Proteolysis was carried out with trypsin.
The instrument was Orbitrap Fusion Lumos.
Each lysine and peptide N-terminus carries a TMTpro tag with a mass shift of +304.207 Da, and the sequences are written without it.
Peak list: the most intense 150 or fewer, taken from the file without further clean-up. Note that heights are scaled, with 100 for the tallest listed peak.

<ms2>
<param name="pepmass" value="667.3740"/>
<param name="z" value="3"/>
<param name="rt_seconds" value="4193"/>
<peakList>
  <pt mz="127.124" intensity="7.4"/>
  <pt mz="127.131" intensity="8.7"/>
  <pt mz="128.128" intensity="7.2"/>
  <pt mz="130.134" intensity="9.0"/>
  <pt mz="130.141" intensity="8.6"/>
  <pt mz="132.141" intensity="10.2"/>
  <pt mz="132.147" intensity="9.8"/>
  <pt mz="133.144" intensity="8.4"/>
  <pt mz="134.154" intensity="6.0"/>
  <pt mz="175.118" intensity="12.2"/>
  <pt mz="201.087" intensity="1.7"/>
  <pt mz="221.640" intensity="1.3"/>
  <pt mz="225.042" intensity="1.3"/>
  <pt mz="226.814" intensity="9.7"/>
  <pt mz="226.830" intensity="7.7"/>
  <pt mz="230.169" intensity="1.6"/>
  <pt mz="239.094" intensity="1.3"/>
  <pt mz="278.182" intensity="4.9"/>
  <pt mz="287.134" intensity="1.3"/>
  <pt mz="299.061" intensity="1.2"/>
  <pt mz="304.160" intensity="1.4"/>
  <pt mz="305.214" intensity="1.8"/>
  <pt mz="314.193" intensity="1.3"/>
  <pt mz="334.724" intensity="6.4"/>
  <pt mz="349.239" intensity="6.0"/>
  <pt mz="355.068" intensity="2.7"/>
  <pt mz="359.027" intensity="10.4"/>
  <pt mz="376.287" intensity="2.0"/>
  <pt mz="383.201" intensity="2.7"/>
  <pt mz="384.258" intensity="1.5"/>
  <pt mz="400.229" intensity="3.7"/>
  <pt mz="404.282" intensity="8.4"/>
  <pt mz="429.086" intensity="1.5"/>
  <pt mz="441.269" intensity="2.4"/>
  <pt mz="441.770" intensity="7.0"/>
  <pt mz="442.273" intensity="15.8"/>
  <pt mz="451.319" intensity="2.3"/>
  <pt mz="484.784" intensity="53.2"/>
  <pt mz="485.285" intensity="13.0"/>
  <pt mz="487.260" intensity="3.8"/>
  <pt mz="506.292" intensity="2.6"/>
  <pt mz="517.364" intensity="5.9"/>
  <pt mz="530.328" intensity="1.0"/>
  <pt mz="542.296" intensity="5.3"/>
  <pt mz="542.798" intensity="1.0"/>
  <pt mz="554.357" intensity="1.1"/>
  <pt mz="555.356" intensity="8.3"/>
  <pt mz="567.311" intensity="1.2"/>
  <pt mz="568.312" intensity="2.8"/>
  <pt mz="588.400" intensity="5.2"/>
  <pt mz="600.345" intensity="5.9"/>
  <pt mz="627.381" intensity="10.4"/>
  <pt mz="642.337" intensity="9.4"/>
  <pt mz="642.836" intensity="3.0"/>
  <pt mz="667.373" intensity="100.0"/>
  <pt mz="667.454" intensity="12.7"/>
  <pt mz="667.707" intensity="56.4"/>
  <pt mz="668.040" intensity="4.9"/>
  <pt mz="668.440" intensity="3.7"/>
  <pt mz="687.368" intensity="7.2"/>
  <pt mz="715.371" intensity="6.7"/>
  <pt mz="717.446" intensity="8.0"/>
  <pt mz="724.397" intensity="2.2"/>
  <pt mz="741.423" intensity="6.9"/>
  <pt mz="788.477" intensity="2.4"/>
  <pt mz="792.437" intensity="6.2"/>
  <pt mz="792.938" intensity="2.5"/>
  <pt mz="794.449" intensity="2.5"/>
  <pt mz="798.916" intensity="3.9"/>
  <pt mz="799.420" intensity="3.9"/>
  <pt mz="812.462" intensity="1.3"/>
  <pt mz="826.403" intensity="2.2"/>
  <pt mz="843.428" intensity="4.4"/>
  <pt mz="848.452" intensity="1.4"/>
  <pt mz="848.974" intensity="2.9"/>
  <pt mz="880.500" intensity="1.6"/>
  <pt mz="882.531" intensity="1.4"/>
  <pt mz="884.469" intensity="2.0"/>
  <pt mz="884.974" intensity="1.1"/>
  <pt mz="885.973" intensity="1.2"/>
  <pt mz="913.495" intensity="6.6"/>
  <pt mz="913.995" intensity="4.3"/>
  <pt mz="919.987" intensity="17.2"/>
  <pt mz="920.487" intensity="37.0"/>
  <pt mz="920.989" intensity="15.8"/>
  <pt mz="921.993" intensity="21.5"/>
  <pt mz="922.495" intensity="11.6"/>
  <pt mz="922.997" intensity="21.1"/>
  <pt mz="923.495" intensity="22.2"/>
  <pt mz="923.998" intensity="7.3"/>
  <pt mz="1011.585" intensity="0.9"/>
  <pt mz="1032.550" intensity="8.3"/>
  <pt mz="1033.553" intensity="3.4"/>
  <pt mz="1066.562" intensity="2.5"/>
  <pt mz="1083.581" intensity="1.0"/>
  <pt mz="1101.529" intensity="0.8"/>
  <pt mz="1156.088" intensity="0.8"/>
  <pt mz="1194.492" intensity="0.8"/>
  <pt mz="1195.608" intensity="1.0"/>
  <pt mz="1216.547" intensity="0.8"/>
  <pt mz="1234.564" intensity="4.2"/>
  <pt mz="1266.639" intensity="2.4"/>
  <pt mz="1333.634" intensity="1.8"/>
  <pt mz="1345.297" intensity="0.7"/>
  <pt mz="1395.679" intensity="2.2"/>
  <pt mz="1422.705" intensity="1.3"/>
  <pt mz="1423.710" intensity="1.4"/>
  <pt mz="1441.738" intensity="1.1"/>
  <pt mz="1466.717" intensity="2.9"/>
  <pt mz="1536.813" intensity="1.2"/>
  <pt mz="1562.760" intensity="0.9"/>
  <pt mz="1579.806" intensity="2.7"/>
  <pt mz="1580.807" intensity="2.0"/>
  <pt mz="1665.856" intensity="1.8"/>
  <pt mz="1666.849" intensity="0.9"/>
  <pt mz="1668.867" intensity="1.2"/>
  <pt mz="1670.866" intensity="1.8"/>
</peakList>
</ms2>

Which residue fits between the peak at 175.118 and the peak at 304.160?
Between the peaks lies a gap of 129.042, matching glutamate (E), for which the residue mass is 129.043.

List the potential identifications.
1) VLAEAEDARNPLLER | almost certain, 99%

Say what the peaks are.
127.124 is reporter ion | 127.131 is reporter ion | 128.128 is reporter ion | 130.134 is reporter ion | 130.141 is reporter ion | 132.141 is reporter ion | 132.147 is reporter ion | 133.144 is reporter ion | 134.154 is reporter ion | 175.118 is y1 | 201.087 is internal AE | 287.134 is y2-NH3 | 304.160 is y2 | 305.214 is whole tag | 314.193 is y5^2 | 376.287 is a1 | 404.282 is b1 | 484.784 is y8^2 | 485.285 is y8^2 isotope | 517.364 is b2 | 530.328 is y4 | 542.296 is y9^2 | 542.798 is y9^2 isotope | 588.400 is b3 | 627.381 is y5 | 642.337 is y11^2 | 642.836 is y11^2 isotope | 667.373 is precursor^3 | 667.707 is precursor^3 isotope | 668.040 is precursor^3 2nd isotope | 687.368 is b10^2 | 717.446 is b4 | 724.397 is y6-NH3 | 741.423 is y6 | 788.477 is b5 | 792.437 is b12^2 | 792.938 is b12^2 isotope | 798.916 is y14^2 | 799.420 is y14^2 isotope | 848.974 is b13^2 | 880.500 is y7-NH3 | 913.495 is b14^2 | 913.995 is b14^2 isotope | 1032.550 is b7 | 1033.553 is b7 isotope | 1066.562 is y9-NH3 | 1083.581 is y9 | 1195.608 is y10-NH3 | 1266.639 is y11-NH3 | 1395.679 is y12-NH3 | 1466.717 is y13-NH3 | 1579.806 is y14-NH3 | 1580.807 is y14-NH3 isotope
Another precursor seems to contribute: HILVDEFQDISPQR (3+, m/z 667.69): 400.229 is y3 | 487.260 is y4 | 555.356 is b2 | 600.345 is y5 | 668.440 is b3 | 715.371 is y6 | 843.428 is y7 | 882.531 is b5 | 1234.564 is y10 | 1333.634 is y11